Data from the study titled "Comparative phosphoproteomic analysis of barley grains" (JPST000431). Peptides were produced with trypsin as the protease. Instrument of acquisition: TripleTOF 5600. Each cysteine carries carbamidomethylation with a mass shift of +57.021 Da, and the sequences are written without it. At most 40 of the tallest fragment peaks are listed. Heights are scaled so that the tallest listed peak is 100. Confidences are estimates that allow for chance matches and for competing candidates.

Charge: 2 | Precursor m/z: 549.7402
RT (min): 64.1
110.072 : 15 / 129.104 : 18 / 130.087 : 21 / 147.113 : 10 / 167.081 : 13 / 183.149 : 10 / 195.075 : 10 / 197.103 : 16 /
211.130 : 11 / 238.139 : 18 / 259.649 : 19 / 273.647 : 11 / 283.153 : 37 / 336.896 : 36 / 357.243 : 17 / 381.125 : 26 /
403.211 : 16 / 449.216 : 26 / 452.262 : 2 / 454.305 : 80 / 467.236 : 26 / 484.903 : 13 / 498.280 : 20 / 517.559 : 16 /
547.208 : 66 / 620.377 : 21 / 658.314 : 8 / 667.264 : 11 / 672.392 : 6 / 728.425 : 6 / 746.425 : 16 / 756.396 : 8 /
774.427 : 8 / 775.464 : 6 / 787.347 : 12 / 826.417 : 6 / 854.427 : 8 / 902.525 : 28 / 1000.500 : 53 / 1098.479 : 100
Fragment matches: 147.11 (y1 +K) | 357.24 (y3 +PL) | 454.31 (y4 +P) | 381.13 (b3 +GRS(ph)) | 129.10 (y1-H2O) | 130.09 (y1-NH3) | 620.38 (y6-H3PO4) | 197.10 (b2-NH3) | 283.15 (b3-H3PO4) | 547.21 (b5-H3PO4) | 1098.48 (prec)
Top candidate: GRS(ph)PS(ph)PPLK - 99%
Precursor error: -1.2 ppm | Share of listed intensity explained: 48% | Cleavages seen: 4 of 8 | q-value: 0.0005 | Neutral mass: 1097.466 Da | Residues the ladder does not order: G1-S3, P4-S5, P7-L8